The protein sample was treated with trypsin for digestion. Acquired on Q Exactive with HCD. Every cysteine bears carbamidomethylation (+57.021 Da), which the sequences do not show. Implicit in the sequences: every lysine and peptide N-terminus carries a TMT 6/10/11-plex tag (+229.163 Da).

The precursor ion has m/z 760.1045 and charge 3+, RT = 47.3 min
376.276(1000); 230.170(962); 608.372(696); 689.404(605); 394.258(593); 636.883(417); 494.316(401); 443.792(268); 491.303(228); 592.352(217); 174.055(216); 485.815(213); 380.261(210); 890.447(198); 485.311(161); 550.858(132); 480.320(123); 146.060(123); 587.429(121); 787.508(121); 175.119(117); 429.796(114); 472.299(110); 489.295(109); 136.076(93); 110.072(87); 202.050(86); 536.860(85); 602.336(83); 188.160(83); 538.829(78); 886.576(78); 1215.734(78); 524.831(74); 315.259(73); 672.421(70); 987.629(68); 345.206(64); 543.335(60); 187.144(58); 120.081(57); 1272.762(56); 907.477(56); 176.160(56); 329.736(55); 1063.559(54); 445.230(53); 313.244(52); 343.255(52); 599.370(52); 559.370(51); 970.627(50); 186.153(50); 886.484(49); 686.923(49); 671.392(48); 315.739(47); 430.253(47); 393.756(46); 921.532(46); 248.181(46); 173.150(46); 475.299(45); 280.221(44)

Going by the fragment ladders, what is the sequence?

Given a precursor m/z of 760.1045 and a charge of 3+, the neutral mass equals 2277.292 Da.

The y-ion series, read from the C-terminus, with a start of 19.018 (water plus a proton):
y1 376.276: +357.258 = K(+229.16)
y2 491.303: +115.027 = D
y3 592.352: +101.049 = T
y4 689.404: +97.052 = P
y(n) 907.477: +218.073 = a gap, perhaps A + M(+15.99), or M + S
y(n) 1063.559: +156.082 = a gap, perhaps R, or G + V
What is left from the last y ion to MH+: 1214.74 = an unassigned stretch

b-ion ladder, read starting at the N-terminus, from a single proton (1.007):
b1 587.429: +586.422 = K(+229.16) with the terminal +229.16
b3 787.508: +200.079 = a gap, perhaps A + E
b4 886.576: +99.068 = V
b5 987.629: +101.053 = T
b7 1215.734: +228.105 = a gap, perhaps D + L/I, or E + V, or M + P, or N + N
b8 1272.762: +57.028 = G

b 1272.762 plus y 907.477 differs from the neutral mass plus two protons by 99.07 = V

Reading, N- to C-terminus: K[gap 200.079]VT[gap 228.105]GV[gap 218.073]PTDK (unresolved stretches are given as masses).

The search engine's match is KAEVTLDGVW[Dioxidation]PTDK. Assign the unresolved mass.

200.079: AE, 200.080 by calculation
228.105: LD, 228.111 by calculation
218.073: W[Dioxidation], 218.069 by calculation
The peptide's calculated mass is 2277.282 Da.

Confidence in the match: very likely, 90%
Ions assigned:
m/z 230.170: whole tag
m/z 329.736: b2^2
m/z 345.206: y4^2
m/z 376.276: y1
m/z 394.258: b3^2
m/z 443.792: b4^2
m/z 445.230: y5-H2O^2
m/z 485.311: b5-H2O^2
m/z 491.303: y2
m/z 494.316: b5^2
m/z 550.858: b6^2
m/z 587.429: b1
m/z 592.352: y3
m/z 599.370: b7-H2O^2
m/z 608.372: b7^2
m/z 636.883: b8^2
m/z 671.392: y4-H2O
m/z 689.404: y4
m/z 787.508: b3
m/z 886.576: b4
m/z 890.447: y5-NH3
m/z 907.477: y5
m/z 987.629: b5
m/z 1063.559: y7
m/z 1215.734: b7
m/z 1272.762: b8